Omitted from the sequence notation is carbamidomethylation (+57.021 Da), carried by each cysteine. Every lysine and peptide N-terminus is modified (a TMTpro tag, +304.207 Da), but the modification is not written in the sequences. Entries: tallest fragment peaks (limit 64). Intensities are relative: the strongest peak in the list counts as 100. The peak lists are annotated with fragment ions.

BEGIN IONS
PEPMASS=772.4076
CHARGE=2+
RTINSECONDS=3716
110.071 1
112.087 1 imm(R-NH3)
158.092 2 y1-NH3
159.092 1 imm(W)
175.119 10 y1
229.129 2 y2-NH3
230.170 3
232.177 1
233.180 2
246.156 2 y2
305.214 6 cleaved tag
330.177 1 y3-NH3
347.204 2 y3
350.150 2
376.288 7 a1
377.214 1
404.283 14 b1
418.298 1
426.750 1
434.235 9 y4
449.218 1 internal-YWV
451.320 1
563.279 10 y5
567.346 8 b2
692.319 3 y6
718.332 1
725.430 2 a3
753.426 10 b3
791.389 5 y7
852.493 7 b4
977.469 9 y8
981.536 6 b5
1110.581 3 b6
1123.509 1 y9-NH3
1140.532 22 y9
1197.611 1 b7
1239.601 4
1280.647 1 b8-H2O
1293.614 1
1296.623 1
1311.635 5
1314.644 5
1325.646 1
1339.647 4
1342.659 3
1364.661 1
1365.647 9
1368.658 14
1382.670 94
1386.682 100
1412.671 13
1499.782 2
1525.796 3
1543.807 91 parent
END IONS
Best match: VYWVEESTAR (confident, 99%)
PTMs: only the fixed ones | Molecular formula: C64[13C]7H107N15[15N]2O21 | Precursor mass error: +0.2 ppm | Intensity explained: 46% | Cleavages seen: 9 of 9 | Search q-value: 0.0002 | Protein match: Phosphatidylinositol 4-kinase alpha (Pi4ka, O08662) | Protein positions: 104-113 | Observed mass: 1542.801 Da | Residues whose order the peaks leave open: none

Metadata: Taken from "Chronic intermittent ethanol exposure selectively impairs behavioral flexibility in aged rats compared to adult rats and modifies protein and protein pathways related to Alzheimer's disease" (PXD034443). The biological source of the sample is Rattus norvegicus. Recorded for this sample: material: hippocampus; time: aged (70 weeks old at start); tmt mix: ethanol gavage and water gavage rats; fraction: 1. The proteins had been digested by trypsin. Mass spectrometer: Q Exactive HF.